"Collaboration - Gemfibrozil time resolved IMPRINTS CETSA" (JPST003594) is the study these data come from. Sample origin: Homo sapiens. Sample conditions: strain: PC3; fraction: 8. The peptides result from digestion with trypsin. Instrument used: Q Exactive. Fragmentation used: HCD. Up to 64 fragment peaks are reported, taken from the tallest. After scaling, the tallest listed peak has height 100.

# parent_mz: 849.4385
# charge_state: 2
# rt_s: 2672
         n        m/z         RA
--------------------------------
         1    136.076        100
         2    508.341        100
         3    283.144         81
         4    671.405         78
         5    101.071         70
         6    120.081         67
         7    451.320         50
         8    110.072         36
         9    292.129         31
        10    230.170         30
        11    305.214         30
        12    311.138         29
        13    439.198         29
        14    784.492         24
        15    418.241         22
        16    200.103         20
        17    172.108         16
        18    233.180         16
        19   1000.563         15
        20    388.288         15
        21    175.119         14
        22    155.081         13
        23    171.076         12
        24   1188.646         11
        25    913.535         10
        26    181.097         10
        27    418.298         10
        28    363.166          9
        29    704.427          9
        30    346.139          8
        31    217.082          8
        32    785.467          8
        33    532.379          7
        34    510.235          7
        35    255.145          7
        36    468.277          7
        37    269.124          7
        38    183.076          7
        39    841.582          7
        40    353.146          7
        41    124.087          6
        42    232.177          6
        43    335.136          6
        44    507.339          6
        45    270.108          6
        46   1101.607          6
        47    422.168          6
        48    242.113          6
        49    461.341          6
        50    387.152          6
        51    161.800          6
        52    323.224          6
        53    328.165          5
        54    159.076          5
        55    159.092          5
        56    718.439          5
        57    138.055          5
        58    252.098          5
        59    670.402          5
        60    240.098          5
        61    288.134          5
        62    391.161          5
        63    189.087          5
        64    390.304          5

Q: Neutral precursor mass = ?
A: 1696.862 Da, obtained as 2 × (m/z − 1.00728).

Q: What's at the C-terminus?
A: Lysine (K)

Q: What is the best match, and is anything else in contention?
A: FYQASTSELYGK[TMTpro] - confident, 99%

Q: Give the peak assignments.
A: 451.320 y1 | 508.341 y2 | 671.405 y3 | 784.492 y4 | 913.535 y5 | 1000.563 y6 | 1101.607 y7 | 1188.646 y8 | 311.138 b2 | 439.198 b3 | 510.235 b4 | 422.168 b3-NH3 | 283.144 a2 | 159.076 internal AS | 171.076 internal ST-H2O | 172.108 internal QA-CO | 189.087 internal ST | 200.103 internal QA | 217.082 internal SE | 292.129 internal YQ | 363.166 internal YQA | 101.071 imm(Q) | 120.081 imm(F) | 136.076 imm(Y) | 305.214 tag ion

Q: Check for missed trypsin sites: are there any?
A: No.